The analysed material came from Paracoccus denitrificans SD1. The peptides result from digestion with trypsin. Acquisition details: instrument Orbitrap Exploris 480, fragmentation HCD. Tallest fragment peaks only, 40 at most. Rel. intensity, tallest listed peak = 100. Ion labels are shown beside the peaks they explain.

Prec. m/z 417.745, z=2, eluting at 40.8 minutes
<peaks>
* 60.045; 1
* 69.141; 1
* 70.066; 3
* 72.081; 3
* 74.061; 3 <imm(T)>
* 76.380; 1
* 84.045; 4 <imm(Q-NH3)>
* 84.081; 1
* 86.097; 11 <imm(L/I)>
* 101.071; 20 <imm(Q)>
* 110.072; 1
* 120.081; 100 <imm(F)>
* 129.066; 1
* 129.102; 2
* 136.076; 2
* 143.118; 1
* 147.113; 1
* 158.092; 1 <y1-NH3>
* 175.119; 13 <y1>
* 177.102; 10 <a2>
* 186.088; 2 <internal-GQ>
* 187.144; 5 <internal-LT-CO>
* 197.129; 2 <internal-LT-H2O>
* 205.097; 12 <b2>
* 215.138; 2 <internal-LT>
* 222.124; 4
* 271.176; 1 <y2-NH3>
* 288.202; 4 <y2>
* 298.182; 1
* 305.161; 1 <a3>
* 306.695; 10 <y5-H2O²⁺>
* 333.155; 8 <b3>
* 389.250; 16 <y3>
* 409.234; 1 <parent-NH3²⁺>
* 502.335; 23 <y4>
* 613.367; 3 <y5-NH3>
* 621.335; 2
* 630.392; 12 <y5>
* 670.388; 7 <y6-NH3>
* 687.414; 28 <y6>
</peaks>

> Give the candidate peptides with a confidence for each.
FGQLTIR
Assignment confidence: near certain